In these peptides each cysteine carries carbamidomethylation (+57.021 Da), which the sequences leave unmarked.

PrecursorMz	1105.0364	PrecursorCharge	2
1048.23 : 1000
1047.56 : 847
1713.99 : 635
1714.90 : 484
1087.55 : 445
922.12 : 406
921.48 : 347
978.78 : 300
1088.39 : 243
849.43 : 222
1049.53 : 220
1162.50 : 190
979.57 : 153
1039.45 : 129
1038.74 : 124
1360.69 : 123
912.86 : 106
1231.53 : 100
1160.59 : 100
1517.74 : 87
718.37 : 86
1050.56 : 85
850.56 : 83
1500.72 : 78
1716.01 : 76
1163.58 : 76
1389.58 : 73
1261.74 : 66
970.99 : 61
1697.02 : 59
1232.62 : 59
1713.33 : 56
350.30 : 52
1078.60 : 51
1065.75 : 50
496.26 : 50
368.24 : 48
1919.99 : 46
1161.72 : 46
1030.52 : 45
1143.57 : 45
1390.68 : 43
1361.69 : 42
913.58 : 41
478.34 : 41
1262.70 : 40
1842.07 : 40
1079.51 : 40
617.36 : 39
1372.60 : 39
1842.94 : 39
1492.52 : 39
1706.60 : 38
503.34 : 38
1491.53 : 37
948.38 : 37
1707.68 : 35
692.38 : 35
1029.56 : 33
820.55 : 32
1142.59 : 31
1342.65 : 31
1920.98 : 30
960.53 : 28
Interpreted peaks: 1047.56 is b9, 1713.99 is y16, 1714.90 is y16 isotope, 921.48 is y17²⁺, 978.78 is y18²⁺, 849.43 is y8, 1049.53 is y10, 1162.50 is y11, 1038.74 is y19-H2O²⁺, 1360.69 is b12, 1231.53 is b11, 1160.59 is b10, 1517.74 is y14, 718.37 is y7, 1050.56 is y10 isotope, 850.56 is y8 isotope, 1500.72 is y14-NH3, 1163.58 is y11 isotope, 1389.58 is y13, 1261.74 is y12, 1232.62 is b11 isotope, 496.26 is b4, 368.24 is b3, 1919.99 is b18, 1161.72 is b10 isotope, 1030.52 is b9-NH3, 1143.57 is b10-NH3, 1390.68 is y13 isotope, 1361.69 is b12 isotope, 478.34 is b4-H2O, 1262.70 is y12 isotope, 1842.07 is y17, 617.36 is y6, 1372.60 is y13-NH3, 1842.94 is y17 isotope, 503.34 is y5, 948.38 is b8, 692.38 is b6, 1029.56 is b9-H2O, 820.55 is b7, 1142.59 is b10-H2O, 1342.65 is b12-H2O, 1920.98 is b18 isotope
Top candidate: DHDKPVQQVLAEMTNGGVDR - 99%
Calculated mass: 2208.0593 Da
Mass error: -0.5 ppm
Matched intensity: 63%
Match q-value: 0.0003
Precursor neutral mass: 2208.058 Da
Stretches of unproven order: D1-H2, P5-V6, G16-V18, D19-R20

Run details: This one is from Oryza sativa. Sample conditions: material: undifferentiated cultured cells; extract: tryptic digest. Protease for the digest: trypsin. Acquisition instrument: LTQ Orbitrap. Fragments were measured at unit resolution, so match them within 0.5 m/z.